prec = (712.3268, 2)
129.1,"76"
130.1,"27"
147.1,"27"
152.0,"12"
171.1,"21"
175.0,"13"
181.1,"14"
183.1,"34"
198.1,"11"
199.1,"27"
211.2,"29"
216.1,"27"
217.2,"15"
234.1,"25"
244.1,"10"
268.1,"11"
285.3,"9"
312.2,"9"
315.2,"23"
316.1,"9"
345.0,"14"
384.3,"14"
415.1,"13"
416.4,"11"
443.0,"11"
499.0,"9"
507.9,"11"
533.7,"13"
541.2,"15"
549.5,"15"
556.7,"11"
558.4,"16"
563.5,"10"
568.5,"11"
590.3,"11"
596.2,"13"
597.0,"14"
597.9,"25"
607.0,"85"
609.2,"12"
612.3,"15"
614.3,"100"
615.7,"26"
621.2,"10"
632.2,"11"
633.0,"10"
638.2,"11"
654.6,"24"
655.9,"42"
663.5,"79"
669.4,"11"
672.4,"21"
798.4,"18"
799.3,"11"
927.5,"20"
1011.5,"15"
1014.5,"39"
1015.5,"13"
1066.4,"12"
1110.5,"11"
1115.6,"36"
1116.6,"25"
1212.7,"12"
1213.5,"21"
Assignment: LPTSEEERS(+79.97)PAK
P(correct): 99%
Other contenders: none close
Modifications: phosphorylation on S9 | Monoisotopic mass: 1422.6392 Da | Matched intensity: 52% | Protein's organism: Mus musculus
Peak annotations: 147.1 = y1; 315.2 = y3; 638.2 = y5; 556.7 = y9++; 1213.5 = y10; 655.9 = y11++; 211.2 = b2; 312.2 = b3; 129.1 = y1-H2O; 621.2 = y5-NH3; 669.4 = y6-H3PO4; 798.4 = y7-H3PO4; 927.5 = y8-H3PO4; 1014.5 = y9-H3PO4; 507.9 = y9-H3PO4++; 1115.6 = y10-H3PO4; 558.4 = y10-H3PO4++; 1212.7 = y11-H3PO4; 1011.5 = b9-H3PO4; 590.3 = b11-H3PO4++; 183.1 = a2; 384.3 = y4-H3PO4 or y6++; 607.0 = y11-H3PO4++ or y10++; 663.5 = p-H3PO4++; 799.3 = y7-H3PO4 isotope; 1015.5 = y9-H3PO4 isotope; 1116.6 = y10-H3PO4 isotope

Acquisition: Source species: Mus musculus. Tandem mass spectra were obtained on Orbitrap Fusion Lumos. Low-resolution MS/MS; allow 0.5 m/z on fragment masses.